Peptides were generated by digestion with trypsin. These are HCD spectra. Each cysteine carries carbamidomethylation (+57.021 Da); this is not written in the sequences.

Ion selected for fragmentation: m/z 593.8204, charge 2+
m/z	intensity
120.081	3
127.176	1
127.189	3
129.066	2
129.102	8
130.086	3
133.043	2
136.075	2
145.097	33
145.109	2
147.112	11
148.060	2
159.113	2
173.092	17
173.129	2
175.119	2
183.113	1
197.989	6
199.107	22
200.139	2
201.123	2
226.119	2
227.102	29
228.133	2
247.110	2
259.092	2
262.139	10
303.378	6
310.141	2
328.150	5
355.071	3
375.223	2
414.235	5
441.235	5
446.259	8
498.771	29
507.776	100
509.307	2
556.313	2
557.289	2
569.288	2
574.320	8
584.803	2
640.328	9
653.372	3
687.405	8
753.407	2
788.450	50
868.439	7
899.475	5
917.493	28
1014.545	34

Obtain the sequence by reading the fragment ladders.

For precursor m/z 593.8204 and charge 2+: neutral mass 1185.626 Da.

y series (read from the C-terminus; start 19.018, water plus a proton):
y1 147.112: +128.094 = K
y2 262.139: +115.027 = D
y3 375.223: +113.084 = L/I
y4 446.259: +71.036 = A
y5 574.320: +128.061 = Q
y6 687.405: +113.085 = L/I
y7 788.450: +101.045 = T
y8 917.493: +129.043 = E
y9 1014.545: +97.052 = P
Remaining mass between the last y ion and MH+: 172.09 = possibly A + T (order not shown)

That gives <172.09>PETLQALDK; these steps do not settle the rest. L is written for L/I.

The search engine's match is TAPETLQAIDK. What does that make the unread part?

172.09 Da is TA, whose residues add up to 172.085.
Total: 1185.624 Da calculated, 1185.626 Da from the precursor.

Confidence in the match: confident, 99%
Fragment matches: 129.102 = y1-H2O; 130.086 = y1-NH3; 145.097 = a2; 147.112 = y1; 173.092 = b2; 199.107 = internal PE-CO; 227.102 = internal PE; 262.139 = y2; 310.141 = internal PET-H2O; 328.150 = internal PET; 375.223 = y3; 414.235 = internal TLQA; 441.235 = internal PETL; 446.259 = y4; 498.771 = y9-H2O++; 507.776 = y9++; 556.313 = y5-H2O; 557.289 = y5-NH3; 569.288 = internal PETLQ; 574.320 = y5; 640.328 = internal PETLQA; 687.405 = y6; 788.450 = y7; 899.475 = y8-H2O; 917.493 = y8; 1014.545 = y9